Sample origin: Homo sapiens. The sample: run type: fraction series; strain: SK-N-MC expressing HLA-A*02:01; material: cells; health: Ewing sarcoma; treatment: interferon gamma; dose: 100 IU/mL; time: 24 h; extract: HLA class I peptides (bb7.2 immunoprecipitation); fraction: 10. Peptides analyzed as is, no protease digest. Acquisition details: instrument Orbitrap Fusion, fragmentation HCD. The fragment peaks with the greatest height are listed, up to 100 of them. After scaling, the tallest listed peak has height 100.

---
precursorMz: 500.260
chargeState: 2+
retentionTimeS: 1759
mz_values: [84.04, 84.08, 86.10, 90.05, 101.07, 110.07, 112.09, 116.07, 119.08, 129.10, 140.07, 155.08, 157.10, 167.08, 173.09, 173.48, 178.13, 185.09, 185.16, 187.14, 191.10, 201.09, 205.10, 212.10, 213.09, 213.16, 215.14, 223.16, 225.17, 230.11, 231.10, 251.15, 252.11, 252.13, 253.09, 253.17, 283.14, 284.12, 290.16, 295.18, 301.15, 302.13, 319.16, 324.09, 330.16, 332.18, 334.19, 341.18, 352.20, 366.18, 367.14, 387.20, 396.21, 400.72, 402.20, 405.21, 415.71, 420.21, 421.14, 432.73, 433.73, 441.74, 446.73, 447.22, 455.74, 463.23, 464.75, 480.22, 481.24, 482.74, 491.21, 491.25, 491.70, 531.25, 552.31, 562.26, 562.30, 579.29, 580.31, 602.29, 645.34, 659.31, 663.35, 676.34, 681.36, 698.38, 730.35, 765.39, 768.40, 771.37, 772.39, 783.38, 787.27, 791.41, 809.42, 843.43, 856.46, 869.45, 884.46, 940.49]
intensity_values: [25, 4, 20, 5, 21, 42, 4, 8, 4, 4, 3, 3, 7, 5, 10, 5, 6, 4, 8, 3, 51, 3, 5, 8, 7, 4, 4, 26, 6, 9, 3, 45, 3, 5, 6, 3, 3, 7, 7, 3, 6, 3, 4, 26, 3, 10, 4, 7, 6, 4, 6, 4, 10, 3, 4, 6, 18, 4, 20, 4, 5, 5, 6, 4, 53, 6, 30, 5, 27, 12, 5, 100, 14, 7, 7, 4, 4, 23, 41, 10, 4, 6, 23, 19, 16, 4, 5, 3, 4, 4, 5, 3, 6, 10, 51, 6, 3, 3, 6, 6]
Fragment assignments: y1 +A (90.05); y2 +T (191.10); y3 +Q (319.16); y4 +T (420.21); b2 +HL (251.15); b3 +T (352.20); b4 +E (481.24); b5 +V (580.31); b6 +T (681.36); b6++ (341.18); b7 +Q (809.42); b7++ (405.21); b8++ +T (455.74); y2-H2O (173.09); y3-H2O (301.15); y3-NH3 (302.13); y4-H2O (402.20); b3-H2O (334.19); b4-H2O (463.23); b5-H2O (562.30); b6-H2O (663.35); b6-H2O++ (332.18); b7-H2O (791.41); b7-H2O++ (396.21); b8-H2O++ (446.73); b8-NH3++ (447.22); a2 (223.16); a5 (552.31); p-H2O++ (491.25); LT-CO internal (187.14); TQ-H2O internal (212.10); TE-H2O internal (213.09); LT internal (215.14); TQ internal (230.11); TE internal (231.10); TEV internal (330.16); immonium E-H2O (84.04); immonium L/I (86.10); immonium Q (101.07); immonium H (110.07)
Match: HLTEVTQTA (99%)
Modified residues: none; Chemical formula: C42H70N12O16; Backbone bonds with an ion: 7 of 8; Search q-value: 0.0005; Source protein: RCC1 and BTB domain-containing protein 1 (RCBTB1, Q8NDN9); Residues: 498-506; Protein's organism: Homo sapiens; Neutral mass: 998.505 Da